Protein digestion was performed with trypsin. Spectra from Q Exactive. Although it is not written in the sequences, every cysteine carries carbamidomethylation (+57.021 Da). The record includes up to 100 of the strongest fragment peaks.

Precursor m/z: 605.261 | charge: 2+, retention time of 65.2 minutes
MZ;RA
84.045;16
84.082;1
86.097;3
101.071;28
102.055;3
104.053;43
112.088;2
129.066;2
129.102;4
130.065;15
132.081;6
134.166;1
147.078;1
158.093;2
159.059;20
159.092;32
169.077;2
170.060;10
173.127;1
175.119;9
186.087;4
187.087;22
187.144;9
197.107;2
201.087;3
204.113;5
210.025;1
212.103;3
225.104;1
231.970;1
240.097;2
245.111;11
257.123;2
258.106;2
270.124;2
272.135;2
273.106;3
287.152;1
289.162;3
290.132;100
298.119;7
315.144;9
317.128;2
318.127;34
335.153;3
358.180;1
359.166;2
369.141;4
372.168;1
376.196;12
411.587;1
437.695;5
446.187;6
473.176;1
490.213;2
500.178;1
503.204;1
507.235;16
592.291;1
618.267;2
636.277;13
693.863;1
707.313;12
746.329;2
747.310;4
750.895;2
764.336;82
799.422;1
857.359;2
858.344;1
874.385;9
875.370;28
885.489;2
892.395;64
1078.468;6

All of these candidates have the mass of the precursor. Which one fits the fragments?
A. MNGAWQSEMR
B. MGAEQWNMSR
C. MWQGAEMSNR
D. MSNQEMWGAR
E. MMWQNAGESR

C fits best. Looking at matched b and y ions, we get 2 for A, 3 for B, 12 for C, 2 for D and 2 for E.

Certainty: near certain, 99%
Fragment matches: 175.119 -> y1 | 289.162 -> y2 | 376.196 -> y3 | 507.235 -> y4 | 636.277 -> y5 | 707.313 -> y6 | 764.336 -> y7 | 892.395 -> y8 | 1078.468 -> y9 | 318.127 -> b2 | 446.187 -> b3 | 503.204 -> b4 | 158.093 -> y1-NH3 | 272.135 -> y2-NH3 | 358.180 -> y3-H2O | 359.166 -> y3-NH3 | 490.213 -> y4-NH3 | 618.267 -> y5-H2O | 746.329 -> y7-H2O | 747.310 -> y7-NH3 | 874.385 -> y8-H2O | 875.370 -> y8-NH3 | 437.695 -> y8-H2O 2+ | 290.132 -> a2 | 129.066 -> GA internal | 186.087 -> QG internal | 201.087 -> AE internal | 240.097 -> GAE-H2O internal | 257.123 -> QGA internal | 258.106 -> GAE internal | 287.152 -> WQ-CO internal | 315.144 -> WQ internal | 372.168 -> WQG internal | 84.045 -> imm(E-H2O) | 101.071 -> imm(Q) | 102.055 -> imm(E) | 104.053 -> imm(M) | 112.088 -> imm(R-NH3) | 159.092 -> imm(W)